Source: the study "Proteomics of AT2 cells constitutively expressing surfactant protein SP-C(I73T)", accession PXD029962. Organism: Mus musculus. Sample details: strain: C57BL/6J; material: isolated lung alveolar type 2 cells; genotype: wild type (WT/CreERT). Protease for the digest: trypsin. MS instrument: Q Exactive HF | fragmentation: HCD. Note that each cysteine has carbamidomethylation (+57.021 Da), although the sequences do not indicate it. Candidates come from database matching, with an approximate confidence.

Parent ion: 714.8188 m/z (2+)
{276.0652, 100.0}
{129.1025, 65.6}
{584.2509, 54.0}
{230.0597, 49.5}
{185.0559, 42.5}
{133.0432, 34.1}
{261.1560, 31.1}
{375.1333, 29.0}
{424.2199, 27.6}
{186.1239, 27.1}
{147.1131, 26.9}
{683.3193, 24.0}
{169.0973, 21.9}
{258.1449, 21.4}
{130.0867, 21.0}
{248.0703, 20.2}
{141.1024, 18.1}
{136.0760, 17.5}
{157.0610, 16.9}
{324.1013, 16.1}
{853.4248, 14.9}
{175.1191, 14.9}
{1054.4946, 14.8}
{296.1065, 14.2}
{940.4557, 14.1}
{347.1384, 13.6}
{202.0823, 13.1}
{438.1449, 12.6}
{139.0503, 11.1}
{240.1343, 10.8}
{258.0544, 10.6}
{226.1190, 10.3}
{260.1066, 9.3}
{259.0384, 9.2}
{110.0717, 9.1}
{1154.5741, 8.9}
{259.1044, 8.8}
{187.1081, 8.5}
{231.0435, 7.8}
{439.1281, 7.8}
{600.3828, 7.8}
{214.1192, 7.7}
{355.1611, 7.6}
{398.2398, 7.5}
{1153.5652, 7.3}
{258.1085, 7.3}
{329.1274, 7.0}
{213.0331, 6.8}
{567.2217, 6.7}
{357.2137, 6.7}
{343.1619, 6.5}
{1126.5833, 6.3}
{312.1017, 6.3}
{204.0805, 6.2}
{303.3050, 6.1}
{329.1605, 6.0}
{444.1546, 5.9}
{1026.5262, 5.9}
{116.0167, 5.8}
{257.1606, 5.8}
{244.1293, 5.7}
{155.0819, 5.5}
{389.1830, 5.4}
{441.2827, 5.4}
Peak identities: [(276.0652, "b2"), (129.1025, "y1-H2O"), (584.2509, "y4"), (133.0432, "a1"), (261.1560, "y2"), (375.1333, "b3"), (424.2199, "y3"), (186.1239, "VN-CO internal"), (147.1131, "y1"), (683.3193, "y5"), (258.1449, "SGL internal"), (130.0867, "y1-NH3"), (248.0703, "a2"), (136.0760, "Y immonium"), (324.1013, "CY internal"), (853.4248, "y7"), (1054.4946, "y9"), (296.1065, "CY-CO internal"), (940.4557, "y8"), (347.1384, "a3"), (202.0823, "NS internal"), (438.1449, "CYN internal"), (240.1343, "SGL-H2O internal"), (258.0544, "b2-H2O"), (260.1066, "VC internal"), (1154.5741, "y10 13C"), (259.1044, "NSG internal"), (214.1192, "VN internal"), (1153.5652, "y10"), (567.2217, "y4-NH3"), (357.2137, "SGLV internal"), (244.1293, "y2-NH3")]
Leading candidate: CDVNSGLVCYNK, probability 0.99
PTMs: only the fixed ones; Error: +4.0 ppm; Explained intensity: 67%; Bond coverage: 9 of 11; Source protein: Mucin-2 (Muc5b, E9Q5I3); Precursor neutral mass: 1427.623 Da; Order not fixed by the main ion series: C1-D2, G6-L7